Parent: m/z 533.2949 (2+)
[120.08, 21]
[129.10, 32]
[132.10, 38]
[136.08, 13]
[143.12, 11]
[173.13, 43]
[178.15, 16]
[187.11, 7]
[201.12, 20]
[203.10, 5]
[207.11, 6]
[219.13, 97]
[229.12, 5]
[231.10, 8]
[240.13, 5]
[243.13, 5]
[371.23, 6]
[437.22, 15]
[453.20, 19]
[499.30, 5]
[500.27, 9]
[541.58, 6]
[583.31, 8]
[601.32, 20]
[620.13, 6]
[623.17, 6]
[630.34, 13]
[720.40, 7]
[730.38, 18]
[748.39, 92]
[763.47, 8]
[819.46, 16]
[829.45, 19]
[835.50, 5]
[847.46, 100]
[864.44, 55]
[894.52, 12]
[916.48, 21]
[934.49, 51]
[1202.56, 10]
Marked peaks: y1 (132.10), y2 (219.13), b3 (371.23), b4 (500.27), b5 (601.32), b6 (748.39), b7 (847.46), b8 (934.49), y2-H2O (201.12), b2-H2O (240.13), b5-H2O (583.31), b6-H2O (730.38), b7-H2O (829.45), b8-H2O (916.48), a6 (720.40), a7 (819.46), int VS (187.11), int ET-CO (203.10), int ET (231.10), int EI (243.13), immonium F (120.08)
Ranked matches: {"KEIETFVSL": "98%"}
Molecular formula: C49H80N10O16; Error: -0.1 ppm; Matched intensity: 67%; Protein's organism: Homo sapiens; Order not fixed by the main ion series: K1-I3

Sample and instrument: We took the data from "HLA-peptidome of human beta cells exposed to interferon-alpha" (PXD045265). The analysed material came from Homo sapiens. The sample: strain: ECN90 beta-cell line; material: pancreatic beta cells; treatment: interferon-alpha; fraction: odd HPLC fractions pool. No protease was added before measurement. Analysis was carried out on Q Exactive HF.